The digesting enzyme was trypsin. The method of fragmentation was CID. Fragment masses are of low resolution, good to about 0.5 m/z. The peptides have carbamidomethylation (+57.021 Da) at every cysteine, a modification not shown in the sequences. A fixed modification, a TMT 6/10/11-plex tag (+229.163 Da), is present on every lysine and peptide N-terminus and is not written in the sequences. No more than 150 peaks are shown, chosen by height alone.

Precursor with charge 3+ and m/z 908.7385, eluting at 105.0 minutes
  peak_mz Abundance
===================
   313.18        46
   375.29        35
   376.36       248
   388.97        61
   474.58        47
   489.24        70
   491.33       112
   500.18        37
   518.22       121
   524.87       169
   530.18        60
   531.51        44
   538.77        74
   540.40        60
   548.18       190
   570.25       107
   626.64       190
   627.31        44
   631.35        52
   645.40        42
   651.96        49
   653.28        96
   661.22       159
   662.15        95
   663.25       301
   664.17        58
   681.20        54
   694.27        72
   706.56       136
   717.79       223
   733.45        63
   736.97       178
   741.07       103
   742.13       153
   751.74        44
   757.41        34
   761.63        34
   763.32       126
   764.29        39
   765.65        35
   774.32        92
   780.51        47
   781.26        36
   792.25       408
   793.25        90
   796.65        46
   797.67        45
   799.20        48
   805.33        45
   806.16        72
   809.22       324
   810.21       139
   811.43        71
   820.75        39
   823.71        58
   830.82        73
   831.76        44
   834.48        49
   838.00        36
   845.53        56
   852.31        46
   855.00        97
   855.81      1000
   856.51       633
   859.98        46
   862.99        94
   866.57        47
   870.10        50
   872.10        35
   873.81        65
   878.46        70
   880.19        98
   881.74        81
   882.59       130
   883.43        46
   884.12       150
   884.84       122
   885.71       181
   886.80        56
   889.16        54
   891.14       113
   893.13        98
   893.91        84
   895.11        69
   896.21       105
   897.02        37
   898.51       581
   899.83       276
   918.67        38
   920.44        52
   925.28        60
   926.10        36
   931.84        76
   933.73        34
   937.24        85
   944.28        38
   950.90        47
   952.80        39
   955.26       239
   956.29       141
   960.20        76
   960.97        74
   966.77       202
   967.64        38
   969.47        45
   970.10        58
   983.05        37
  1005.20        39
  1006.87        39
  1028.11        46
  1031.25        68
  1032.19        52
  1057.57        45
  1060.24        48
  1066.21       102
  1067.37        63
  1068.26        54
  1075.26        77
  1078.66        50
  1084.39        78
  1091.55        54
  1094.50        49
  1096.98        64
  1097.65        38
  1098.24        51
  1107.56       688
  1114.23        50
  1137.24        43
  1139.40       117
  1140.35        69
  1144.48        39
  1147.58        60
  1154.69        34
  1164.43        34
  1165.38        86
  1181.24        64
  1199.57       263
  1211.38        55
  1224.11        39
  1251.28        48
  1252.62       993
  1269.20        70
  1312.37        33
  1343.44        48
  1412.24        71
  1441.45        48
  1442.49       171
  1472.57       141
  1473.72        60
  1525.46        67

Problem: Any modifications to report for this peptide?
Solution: No, nothing to report.

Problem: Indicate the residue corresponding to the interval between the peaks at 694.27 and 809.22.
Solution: The gap amounts to 114.95; the matching residue is aspartate (D) at residue mass 115.03.

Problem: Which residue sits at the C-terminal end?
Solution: Lysine, i.e. K.

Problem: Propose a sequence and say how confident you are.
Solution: GDEYDVCAICLDEYEDGDK
Reliability: 0.99
Could also be: none found

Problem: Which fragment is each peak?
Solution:
y_1 376.36
y_2 491.33
y_3 548.18
y_4 663.25
y_5 792.25
y_6 955.26
y_7 1084.39
y_8 1199.57
y_10 1472.57
y_10^2 736.97
b_4 694.27
b_5 809.22
b_8 1139.40
b_9 1252.62
b_9^2 626.64
b_10^2 706.56
b_11^2 763.32
b_13^2 885.71
b_14^2 966.77
y_5-18 774.32
y_13-18^2 899.83
y_4 isotope 664.17
b_5 isotope 810.21
y_6 isotope 956.29
b_8 isotope 1140.35
y_10 isotope 1473.72

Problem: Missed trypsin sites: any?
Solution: Missed sites: 0.

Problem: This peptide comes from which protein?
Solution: E3 ubiquitin-protein ligase RNF167 (Rnf167, Q91XF4), residues 224 to 242.